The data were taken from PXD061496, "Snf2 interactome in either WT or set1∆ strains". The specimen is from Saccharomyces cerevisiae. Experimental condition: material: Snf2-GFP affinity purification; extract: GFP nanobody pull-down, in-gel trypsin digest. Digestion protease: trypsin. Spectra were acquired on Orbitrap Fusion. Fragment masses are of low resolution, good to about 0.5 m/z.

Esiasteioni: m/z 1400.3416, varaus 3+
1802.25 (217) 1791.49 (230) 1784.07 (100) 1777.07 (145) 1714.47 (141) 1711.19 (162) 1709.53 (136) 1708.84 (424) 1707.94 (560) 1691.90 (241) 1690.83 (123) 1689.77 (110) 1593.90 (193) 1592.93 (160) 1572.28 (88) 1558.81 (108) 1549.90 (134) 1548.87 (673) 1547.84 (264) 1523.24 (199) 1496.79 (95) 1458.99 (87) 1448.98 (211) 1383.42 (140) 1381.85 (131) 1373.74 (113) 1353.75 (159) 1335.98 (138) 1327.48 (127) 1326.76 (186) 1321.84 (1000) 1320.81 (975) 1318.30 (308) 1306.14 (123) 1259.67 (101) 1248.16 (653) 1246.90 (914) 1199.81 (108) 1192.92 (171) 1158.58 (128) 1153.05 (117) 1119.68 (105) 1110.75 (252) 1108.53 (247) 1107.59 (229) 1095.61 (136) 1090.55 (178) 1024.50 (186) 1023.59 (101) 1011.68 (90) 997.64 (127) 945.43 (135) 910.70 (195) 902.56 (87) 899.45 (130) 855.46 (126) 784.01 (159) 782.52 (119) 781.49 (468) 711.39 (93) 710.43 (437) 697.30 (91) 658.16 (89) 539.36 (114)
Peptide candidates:
1. NPFNKPNIETGENHN[Deamidated]GQSISNENDVKPISIEAPQFYR: tentative
2. NPFN[Deamidated]KPNIETGENHNGQSISNENDVKPISIEAPQFYR: speculative
3. N[Deamidated]PFNKPNIETGENHNGQSISNENDVKPISIEAPQFYR: speculative
4. NPFNKPN[Deamidated]IETGENHNGQSISNENDVKPISIEAPQFYR: speculative
The peaks do not settle the modification site.
Fragment ions for the first candidate:
y11 isotope: 1321.84
y11: 1320.81
y22++: 1246.90
b15: 1707.94
y6: 781.49
y5: 710.43
b15 isotope: 1708.84
y13: 1547.84
y9 or y19++: 1110.75
y12: 1448.98
y7: 910.70
b14 isotope: 1593.90
b24++: 1326.76
b20++: 1090.55
b14: 1592.93
y15: 1777.07
y6 isotope: 782.52
y8: 1023.59
y5 isotope: 711.39